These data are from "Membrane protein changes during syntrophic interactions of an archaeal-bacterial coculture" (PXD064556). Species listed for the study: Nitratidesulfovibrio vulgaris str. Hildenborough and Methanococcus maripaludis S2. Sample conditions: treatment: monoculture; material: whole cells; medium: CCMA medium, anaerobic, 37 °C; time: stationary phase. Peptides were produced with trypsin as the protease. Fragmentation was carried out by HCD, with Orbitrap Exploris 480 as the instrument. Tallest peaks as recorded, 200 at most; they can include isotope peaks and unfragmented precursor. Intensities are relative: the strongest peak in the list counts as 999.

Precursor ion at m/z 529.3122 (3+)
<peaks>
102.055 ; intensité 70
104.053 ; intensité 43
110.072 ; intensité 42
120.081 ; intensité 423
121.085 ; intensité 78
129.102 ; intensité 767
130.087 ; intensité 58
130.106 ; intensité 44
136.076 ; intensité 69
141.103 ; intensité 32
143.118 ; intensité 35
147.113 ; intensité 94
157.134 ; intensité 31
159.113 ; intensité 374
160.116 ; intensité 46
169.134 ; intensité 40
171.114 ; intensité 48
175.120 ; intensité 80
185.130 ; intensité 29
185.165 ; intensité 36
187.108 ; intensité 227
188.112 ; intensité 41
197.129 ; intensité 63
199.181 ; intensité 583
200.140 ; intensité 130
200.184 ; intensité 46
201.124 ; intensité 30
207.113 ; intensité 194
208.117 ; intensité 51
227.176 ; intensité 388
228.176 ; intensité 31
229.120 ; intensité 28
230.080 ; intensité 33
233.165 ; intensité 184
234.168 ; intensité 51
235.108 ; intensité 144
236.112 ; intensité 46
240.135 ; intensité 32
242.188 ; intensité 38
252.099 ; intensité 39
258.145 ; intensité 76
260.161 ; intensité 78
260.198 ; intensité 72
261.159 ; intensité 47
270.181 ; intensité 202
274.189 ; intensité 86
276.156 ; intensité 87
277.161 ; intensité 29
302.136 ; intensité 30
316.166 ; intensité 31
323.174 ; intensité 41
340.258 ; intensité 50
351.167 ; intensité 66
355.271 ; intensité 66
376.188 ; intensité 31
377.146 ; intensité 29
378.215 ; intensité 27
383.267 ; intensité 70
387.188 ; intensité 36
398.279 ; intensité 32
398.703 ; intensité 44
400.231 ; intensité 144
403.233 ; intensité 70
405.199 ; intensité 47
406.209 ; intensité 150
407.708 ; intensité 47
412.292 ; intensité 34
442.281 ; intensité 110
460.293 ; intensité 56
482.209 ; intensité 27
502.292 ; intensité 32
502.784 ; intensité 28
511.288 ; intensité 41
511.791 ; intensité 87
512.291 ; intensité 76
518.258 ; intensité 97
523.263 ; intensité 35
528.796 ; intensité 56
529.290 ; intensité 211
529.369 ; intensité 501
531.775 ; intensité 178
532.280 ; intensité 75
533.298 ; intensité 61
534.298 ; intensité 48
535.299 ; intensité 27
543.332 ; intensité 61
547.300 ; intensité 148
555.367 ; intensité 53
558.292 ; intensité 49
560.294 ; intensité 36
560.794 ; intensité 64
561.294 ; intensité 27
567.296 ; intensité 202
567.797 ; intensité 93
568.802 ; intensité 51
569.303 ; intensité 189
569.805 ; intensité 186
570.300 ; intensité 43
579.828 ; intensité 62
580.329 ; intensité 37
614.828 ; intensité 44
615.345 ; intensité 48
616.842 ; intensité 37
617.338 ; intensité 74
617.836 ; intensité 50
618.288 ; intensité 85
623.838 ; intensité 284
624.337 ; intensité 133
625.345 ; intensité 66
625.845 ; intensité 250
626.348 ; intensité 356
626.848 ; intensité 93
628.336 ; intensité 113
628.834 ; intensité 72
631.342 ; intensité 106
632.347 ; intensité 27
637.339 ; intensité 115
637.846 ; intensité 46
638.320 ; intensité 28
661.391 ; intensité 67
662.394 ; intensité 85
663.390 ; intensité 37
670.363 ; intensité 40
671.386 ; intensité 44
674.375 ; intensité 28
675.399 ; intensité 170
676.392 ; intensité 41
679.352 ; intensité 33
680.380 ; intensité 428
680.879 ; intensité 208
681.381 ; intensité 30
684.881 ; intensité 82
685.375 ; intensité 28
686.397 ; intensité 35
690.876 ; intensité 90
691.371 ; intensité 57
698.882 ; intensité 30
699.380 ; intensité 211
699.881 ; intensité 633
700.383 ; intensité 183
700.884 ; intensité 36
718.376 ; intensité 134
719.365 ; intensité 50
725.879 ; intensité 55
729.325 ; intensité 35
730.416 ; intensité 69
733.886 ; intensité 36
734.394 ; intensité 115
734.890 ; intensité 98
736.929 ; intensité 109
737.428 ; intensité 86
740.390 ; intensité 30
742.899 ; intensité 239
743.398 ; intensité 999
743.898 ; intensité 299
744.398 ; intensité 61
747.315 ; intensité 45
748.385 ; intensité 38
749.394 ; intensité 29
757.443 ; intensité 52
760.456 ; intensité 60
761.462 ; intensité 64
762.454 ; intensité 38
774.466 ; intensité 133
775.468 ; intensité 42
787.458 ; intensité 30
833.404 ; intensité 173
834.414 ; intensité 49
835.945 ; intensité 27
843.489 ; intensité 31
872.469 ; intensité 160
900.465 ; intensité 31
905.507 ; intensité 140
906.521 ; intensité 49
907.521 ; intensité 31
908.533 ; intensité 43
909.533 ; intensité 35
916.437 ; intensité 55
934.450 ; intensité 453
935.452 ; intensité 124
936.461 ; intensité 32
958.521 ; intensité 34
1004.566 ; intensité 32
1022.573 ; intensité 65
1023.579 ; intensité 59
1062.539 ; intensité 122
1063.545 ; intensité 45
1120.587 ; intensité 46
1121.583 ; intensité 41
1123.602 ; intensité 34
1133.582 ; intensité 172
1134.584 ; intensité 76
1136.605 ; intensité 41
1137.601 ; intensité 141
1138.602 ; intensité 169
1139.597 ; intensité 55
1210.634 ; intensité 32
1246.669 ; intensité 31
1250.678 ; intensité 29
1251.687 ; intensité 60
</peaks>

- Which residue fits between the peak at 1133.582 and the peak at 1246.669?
  Gap: 113.087 | Match: leucine or isoleucine (L/I) | Residue mass: 113.084

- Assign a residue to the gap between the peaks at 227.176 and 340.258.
  It works out to 113.082, which fits leucine or isoleucine (L/I) (residue mass 113.084).

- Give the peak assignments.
  a2 at 199.181, y8 at 934.450, y12^2 at 680.380, b2 at 227.176, y11^2 at 623.838, y12^2+i at 680.879, y10^2 at 567.296, y9^2 at 531.775, y7 at 833.404, y10 at 1133.582, y6 at 718.376, y11^2+i at 624.337, y8+i at 935.452, y9 at 1062.539, y13^2 at 736.929, y5 at 631.342, y4 at 518.258, y10^2+i at 567.797, y13^2+i at 737.428, y2 at 274.189, y1 at 175.120, y10+i at 1134.584, y9^2+i at 532.280, y3 at 403.233, E immonium at 102.055, y8-H2O at 916.437, b3 at 340.258, y7+i at 834.414, y10-H2O^2 at 558.292, a2+i at 200.184, y9+i at 1063.545, y11-H2O^2 at 614.828, y9-NH3^2 at 523.263, y8+2i at 936.461, y11 at 1246.669, y12^2+2i at 681.381, y5+i at 632.347

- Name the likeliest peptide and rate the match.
  ILILAKTDSLDEVR
Confidence: secure
Another precursor seems to contribute: VSFIDNFVKKEEK, 3+, precursor 528.29. Ions: y1 at 147.113, b2 at 187.108, y2 at 276.156, y3 at 405.199, y4 at 533.298, y5 at 661.391, y6 at 760.456, y9 at 1136.605